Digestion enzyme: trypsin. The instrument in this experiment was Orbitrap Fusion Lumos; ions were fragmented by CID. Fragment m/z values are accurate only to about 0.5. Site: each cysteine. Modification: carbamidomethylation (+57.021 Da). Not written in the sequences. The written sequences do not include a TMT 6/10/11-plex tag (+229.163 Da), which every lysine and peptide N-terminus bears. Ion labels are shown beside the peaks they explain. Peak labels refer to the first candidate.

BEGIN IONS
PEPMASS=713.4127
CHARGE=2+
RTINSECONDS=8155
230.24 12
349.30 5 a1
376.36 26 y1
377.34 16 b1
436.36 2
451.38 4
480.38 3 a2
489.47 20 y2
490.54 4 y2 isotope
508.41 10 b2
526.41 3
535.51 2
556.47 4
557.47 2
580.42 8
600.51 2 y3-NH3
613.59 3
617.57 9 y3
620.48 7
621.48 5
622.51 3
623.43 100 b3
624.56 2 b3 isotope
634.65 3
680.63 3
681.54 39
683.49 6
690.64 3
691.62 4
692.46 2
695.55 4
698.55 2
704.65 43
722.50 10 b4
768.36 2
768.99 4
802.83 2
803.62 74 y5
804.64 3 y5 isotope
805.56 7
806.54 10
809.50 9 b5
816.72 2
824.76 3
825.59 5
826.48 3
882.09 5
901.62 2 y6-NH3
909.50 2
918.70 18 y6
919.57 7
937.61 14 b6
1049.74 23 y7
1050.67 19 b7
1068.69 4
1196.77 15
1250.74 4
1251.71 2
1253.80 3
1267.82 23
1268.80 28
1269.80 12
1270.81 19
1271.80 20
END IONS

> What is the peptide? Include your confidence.
* FMDVSQLK (0.99)

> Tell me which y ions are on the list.
y1, y2, y3, y5, y6 and y7.

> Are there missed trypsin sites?
None were missed.